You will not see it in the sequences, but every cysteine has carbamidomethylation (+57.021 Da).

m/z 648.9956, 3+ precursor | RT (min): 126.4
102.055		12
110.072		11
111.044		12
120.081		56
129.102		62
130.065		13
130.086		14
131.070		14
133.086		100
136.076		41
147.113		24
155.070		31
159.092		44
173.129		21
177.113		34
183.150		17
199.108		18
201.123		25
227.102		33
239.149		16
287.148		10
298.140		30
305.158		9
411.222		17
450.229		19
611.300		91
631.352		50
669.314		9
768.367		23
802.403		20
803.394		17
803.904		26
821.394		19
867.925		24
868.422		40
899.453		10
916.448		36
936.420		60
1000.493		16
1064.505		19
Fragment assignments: {"y1 +K": 147.113, "y7": 821.394, "y8 +N[Deamidated]": 936.420, "y9 +K": 1064.505, "y14(2+)": 803.394, "y15(2+) +E": 867.925, "y16(2+) +P": 916.448, "b4": 411.222, "y1-H2O": 129.102, "y1-NH3": 130.086, "b12-NH3(2+)": 611.300, "a2": 183.150, "PEA internal": 298.140, "imm(E)": 102.055, "imm(W)": 159.092, "y15(2+) M+1": 868.422}
Hits:
* LPEAIEEVKN[Deamidated]GGWTSWK: high, 99%
Elemental formula: C89H133N21O28
Precursor error: +1.1 ppm
Matched intensity: 46%
Source protein: Glyoxylate reductase/hydroxypyruvate reductase (GRHPR, Q9UBQ7)
Residues: 126-142
Taxon: Homo sapiens
Order not fixed by the main ion series: I5-V8, G11-W16

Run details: Source organism: Homo sapiens. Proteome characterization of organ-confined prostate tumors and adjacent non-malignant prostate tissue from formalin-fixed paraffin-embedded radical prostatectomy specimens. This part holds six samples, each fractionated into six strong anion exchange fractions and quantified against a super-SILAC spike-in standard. Sample conditions: material: prostate tissue, FFPE radical prostatectomy; extract: whole cell protein extract, FASP digest; method: super-SILAC spike-in, SAX fractionation, Q Exactive. Proteins were subjected to digestion with trypsin. Fragmentation was done with HCD.